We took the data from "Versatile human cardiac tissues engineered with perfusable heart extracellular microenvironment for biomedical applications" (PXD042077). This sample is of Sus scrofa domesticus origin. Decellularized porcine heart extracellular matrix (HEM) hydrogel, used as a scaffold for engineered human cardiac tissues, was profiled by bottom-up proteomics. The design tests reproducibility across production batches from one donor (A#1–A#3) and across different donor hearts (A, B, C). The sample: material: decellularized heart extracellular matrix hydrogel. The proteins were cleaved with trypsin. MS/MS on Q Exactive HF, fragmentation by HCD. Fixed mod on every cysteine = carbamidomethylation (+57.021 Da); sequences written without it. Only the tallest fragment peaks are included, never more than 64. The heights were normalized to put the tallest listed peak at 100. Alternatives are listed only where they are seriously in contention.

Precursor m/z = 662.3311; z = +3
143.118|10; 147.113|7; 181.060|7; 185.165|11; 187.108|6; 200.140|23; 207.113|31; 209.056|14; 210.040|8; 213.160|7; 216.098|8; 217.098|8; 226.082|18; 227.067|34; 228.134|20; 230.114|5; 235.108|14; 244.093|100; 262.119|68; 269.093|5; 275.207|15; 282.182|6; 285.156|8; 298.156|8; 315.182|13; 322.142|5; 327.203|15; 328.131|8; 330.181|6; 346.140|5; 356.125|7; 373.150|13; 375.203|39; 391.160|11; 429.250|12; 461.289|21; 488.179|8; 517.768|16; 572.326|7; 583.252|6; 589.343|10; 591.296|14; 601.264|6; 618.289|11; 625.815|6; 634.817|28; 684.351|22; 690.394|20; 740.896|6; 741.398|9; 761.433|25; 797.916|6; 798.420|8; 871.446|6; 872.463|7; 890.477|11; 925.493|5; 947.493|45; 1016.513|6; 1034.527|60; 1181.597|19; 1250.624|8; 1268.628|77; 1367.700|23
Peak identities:
ion	m/z
y1	147.113
LV-28 internal	185.165
VS internal	187.108
NL-28 internal	200.140
SF-28 internal	207.113
LV internal	213.160
a2	216.098
SF-18 internal	217.098
b2-18	226.082
b2-17	227.067
NL internal	228.134
TQ internal	230.114
SF internal	235.108
b2	244.093
FN internal	262.119
y2	275.207
WK internal	315.182
SFS internal	322.142
NLV internal	327.203
b3-18	373.150
FNL internal	375.203
b3	391.160
y3	461.289
b4-17	488.179
y9^2	517.768
y4-17	572.326
y4	589.343
y10^2	591.296
b5-17	601.264
b5	618.289
y11-18^2	625.815
y11^2	634.817
y12^2	684.351
y5	690.394
y13^2	740.896
y13^2 M+1	741.398
y6	761.433
y14^2	797.916
y14^2 M+1	798.420
y15^2	871.446
y7-18	872.463
y7	890.477
y8	947.493
y9-18	1016.513
y9	1034.527
y10	1181.597
y11-18	1250.624
y11	1268.628
y12	1367.700
Rank 1: DQFNLVSFSGEATQWKK
Confidence: 99%
Modified residues: none
Formula: C90H133N23O28
Calculated monoisotopic mass: 1983.9690 Da
Share of listed intensity explained: 89%
Backbone bonds with an ion: 15 of 16
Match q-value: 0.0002
Order taken from the database: D1-Q2